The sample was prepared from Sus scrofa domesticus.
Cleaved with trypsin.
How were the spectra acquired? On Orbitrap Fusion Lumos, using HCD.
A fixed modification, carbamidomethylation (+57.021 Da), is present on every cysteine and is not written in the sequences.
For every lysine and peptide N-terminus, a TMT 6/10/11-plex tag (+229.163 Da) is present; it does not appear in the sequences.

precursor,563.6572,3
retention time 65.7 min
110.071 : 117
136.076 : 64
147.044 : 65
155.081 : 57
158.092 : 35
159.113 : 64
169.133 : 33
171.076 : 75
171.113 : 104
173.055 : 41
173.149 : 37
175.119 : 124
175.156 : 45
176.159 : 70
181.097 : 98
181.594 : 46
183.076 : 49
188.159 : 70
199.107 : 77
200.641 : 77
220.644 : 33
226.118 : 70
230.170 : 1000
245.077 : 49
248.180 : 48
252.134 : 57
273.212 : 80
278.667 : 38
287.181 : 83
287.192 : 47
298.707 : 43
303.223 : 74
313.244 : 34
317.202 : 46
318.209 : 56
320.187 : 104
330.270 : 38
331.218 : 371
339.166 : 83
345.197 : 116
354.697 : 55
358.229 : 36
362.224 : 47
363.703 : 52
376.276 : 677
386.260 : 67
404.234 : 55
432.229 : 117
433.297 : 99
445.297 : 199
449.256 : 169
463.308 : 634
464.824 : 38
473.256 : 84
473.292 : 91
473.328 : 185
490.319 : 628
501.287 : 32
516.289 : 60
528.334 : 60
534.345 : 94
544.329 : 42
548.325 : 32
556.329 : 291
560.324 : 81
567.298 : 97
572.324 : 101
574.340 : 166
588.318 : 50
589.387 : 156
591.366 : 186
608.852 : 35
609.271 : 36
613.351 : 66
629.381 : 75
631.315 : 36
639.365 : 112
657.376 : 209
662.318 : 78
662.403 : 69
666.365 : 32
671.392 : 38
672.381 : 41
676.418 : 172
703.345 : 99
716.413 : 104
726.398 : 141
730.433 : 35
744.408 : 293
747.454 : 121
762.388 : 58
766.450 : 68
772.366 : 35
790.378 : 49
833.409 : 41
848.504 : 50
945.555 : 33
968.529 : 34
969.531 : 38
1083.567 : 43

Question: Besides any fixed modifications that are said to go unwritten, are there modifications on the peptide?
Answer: None.

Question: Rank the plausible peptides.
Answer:
1. TPQTSPTASVNK: 0.99

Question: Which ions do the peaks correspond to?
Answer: {"tag ion": 230.17, "a1": 303.22, "b1": 331.22, "y1": 376.28, "y2-NH3": 473.29, "y2": 490.32, "a3": 528.33, "b3": 556.33, "y3": 589.39, "a4": 629.38, "b4-H2O": 639.37, "b4": 657.38, "y4": 676.42, "a5": 716.41, "b5-H2O": 726.40, "y5-NH3": 730.43, "b5": 744.41, "y5": 747.45, "y6": 848.50, "y7": 945.56}
Likely co-fragmented peptide: QTEDSLANEHDHLASK (4+, m/z 564.04): y2 463.31, y3 534.35, b3 588.32, b4 703.35, b5 790.38